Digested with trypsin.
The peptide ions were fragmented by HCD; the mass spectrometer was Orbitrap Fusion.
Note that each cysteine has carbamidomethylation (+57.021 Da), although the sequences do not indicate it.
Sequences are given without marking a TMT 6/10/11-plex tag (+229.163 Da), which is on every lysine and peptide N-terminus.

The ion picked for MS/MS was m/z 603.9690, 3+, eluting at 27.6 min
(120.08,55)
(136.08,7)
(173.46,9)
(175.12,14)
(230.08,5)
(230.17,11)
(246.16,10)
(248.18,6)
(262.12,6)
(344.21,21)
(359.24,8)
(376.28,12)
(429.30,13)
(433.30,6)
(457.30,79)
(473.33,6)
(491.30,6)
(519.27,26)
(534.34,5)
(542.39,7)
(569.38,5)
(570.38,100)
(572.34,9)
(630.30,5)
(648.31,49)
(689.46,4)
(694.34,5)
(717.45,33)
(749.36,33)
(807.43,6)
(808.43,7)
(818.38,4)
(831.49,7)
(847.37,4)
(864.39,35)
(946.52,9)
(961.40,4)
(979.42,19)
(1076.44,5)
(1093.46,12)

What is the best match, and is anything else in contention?
NLLFNDN(deam)TECLAR
Chance of being right: 0.99
Other contenders: none in contention

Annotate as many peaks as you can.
{"y1": 175.12, "y2": 246.16, "y3": 359.24, "y4": 519.27, "y5": 648.31, "y6": 749.36, "y7": 864.39, "y8": 979.42, "y9": 1093.46, "b1": 344.21, "b2": 457.30, "b3": 570.38, "b4": 717.45, "b5": 831.49, "b6": 946.52, "y5-H2O": 630.30, "y7-NH3": 847.37, "y8-H2O": 961.40, "y9-NH3": 1076.44, "a2": 429.30, "a3": 542.39, "a4": 689.46, "internal ND": 230.08, "internal FN": 262.12, "imm F": 120.08, "whole tag": 230.17}

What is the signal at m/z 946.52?
m/z: 946.52 | Ion: b6 | Description: the first 6 residues (NLLFND), charge 1+

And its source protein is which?
Lactotransferrin (LTF, P02788), residues 659 to 671.

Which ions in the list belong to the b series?
b1, b2, b3, b4, b5 and b6.

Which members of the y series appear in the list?
y1, y2, y3, y4, y5, y6, y7, y8 and y9.